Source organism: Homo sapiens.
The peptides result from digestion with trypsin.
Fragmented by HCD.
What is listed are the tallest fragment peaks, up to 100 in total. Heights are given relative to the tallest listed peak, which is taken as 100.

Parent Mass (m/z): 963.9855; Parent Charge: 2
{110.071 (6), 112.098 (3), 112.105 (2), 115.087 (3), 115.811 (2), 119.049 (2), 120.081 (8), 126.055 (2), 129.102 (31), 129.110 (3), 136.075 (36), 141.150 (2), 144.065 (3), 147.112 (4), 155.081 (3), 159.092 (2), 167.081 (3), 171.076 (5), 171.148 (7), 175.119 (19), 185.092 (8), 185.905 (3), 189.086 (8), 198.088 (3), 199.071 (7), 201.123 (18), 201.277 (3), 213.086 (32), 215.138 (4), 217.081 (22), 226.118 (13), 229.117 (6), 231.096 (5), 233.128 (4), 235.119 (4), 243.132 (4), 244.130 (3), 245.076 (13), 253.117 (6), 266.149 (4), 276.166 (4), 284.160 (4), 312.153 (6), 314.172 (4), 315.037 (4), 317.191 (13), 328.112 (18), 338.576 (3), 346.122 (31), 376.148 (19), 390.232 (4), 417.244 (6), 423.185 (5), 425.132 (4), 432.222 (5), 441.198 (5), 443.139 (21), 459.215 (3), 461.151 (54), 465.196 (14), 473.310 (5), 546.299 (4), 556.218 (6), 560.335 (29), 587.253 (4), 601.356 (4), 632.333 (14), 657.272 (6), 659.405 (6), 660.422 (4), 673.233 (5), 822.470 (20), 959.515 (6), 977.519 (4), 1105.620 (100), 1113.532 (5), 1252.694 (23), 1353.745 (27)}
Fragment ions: y10 = 1105.620 | b4 = 461.151 | Y immonium = 136.075 | internal TE-H2O = 213.086 | y1-H2O = 129.102 | b3 = 346.122 | y5 = 560.335 | y12 = 1353.745 | y11 = 1252.694 | b2 = 217.081 | b4-H2O = 443.139 | y7 = 822.470 | internal DI-CO = 201.123 | b3-H2O = 328.112 | internal ED = 245.076 | a2 = 189.086 | F immonium = 120.081 | internal PS = 185.092 | b2-H2O = 199.071 | b6-H2O = 657.272 | internal DI = 229.117 | b5-H2O = 556.218 | y6 = 659.405 | internal TE = 231.096 | internal PSV-H2O = 266.149 | internal PSV = 284.160 | y1 = 147.112 | y3 = 390.232 | internal IT = 215.138 | internal PS-H2O = 167.081 | y2-H2O = 244.130
First choice: N[+0.9840]TEDITFPSVYVGLKDK
P(correct): 99%
Modified residues: deamidation on N1
Formula: C87H135N19O30
Measured neutral mass: 1925.956 Da
Residues whose order the peaks leave open: N1-T2, P8-V10, G13-L14, K15-D16